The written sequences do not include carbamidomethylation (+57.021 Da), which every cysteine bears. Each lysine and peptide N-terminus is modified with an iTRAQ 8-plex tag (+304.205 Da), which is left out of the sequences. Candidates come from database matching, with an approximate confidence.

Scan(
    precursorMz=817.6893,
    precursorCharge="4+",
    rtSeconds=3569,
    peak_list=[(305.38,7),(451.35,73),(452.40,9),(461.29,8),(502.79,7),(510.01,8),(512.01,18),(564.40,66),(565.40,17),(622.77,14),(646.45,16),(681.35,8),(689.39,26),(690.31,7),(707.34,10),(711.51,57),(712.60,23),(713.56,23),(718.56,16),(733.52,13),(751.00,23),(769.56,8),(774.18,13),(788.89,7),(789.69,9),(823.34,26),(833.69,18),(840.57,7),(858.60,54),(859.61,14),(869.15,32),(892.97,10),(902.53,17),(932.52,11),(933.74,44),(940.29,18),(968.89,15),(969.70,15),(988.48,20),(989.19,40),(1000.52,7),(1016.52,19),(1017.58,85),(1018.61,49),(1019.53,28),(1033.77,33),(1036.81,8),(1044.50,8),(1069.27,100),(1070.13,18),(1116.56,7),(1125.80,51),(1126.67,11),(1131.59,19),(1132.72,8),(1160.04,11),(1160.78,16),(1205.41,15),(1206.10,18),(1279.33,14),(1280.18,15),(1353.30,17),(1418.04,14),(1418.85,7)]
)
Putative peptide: AKLTPGCEAEAEAEAICFFIK
Estimated probability: 99%
Mods: only the fixed ones | Monoisotopic mass: 3266.7447 Da | Precursor mass error: -5.1 ppm | Share of listed intensity explained: 57% | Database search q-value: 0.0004 | Precursor neutral mass: 3266.728 Da | Stretches of unproven order: A1-L3, P5-E8, A9-E10, A13-E14
Fragment matches: [(451.35, "y1"), (564.40, "y2"), (711.51, "y3"), (858.60, "y4"), (1018.61, "y5"), (510.01, "y5++"), (1131.59, "y6"), (461.29, "b3++"), (512.01, "b4++"), (733.52, "b8++"), (833.69, "b10++"), (869.15, "b11++"), (933.74, "b12++"), (1033.77, "b14++"), (1069.27, "b15++"), (1125.80, "b16++"), (1206.10, "b17++"), (1279.33, "b18++"), (840.57, "y4-H2O"), (1000.52, "y5-H2O"), (892.97, "y13-H2O++"), (1116.56, "b16-H2O++"), (452.40, "y1 M+1"), (565.40, "y2 M+1"), (712.60, "y3 M+1"), (859.61, "y4 M+1"), (1019.53, "y5 M+1"), (1132.72, "y6 M+1")]

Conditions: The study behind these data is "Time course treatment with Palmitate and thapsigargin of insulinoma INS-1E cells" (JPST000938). The biological source of the sample is Rattus rattus. Conditions of this sample: material: INS-1E insulinoma cells; strain: INS-1E. Proteins were proteolysed with trypsin. MS instrument: LTQ Orbitrap Velos | fragmentation: CID. Fragment masses are of low resolution, good to about 0.5 m/z.